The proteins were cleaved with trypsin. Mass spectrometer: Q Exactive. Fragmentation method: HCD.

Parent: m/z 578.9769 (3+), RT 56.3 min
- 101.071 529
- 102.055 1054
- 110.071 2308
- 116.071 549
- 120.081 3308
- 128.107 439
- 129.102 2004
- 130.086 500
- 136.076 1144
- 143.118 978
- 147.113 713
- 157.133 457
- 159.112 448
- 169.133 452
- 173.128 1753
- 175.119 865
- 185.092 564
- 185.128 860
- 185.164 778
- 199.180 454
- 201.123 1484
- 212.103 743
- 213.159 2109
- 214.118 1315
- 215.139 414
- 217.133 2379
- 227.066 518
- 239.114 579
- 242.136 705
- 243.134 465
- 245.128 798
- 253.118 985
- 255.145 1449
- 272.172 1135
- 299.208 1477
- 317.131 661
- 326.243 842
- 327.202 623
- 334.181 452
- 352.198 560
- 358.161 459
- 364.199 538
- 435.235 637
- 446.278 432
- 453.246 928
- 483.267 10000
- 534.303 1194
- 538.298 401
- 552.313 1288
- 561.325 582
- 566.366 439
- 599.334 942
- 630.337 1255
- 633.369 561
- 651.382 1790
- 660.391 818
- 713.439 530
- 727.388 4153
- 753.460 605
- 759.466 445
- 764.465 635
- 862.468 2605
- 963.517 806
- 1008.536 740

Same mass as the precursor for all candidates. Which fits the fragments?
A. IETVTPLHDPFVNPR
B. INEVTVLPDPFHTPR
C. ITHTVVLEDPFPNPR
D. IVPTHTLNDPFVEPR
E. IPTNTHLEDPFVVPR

ITHTVVLEDPFPNPR, listed as C. Matched b and y ions stand at 3 for A, 2 for B, 14 for C, 3 for D and 2 for E.

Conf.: very strong
Ions assigned: 102.055 -> immonium E; 110.071 -> immonium H; 120.081 -> immonium F; 173.128 -> internal TV-CO; 175.119 -> y1; 185.164 -> internal VL-CO; 201.123 -> internal TV; 212.103 -> internal PN; 213.159 -> internal VL; 215.139 -> b2; 217.133 -> internal PF-CO; 239.114 -> internal TH; 242.136 -> y4++; 243.134 -> internal LE; 245.128 -> internal PF; 255.145 -> y2-NH3; 272.172 -> y2; 352.198 -> b3; 358.161 -> internal LED; 364.199 -> y6++; 435.235 -> b4-H2O; 453.246 -> b4; 483.267 -> y4; 534.303 -> b5-H2O; 552.313 -> b5; 630.337 -> y5; 633.369 -> b6-H2O; 651.382 -> b6; 727.388 -> y6; 764.465 -> b7; 1008.536 -> b9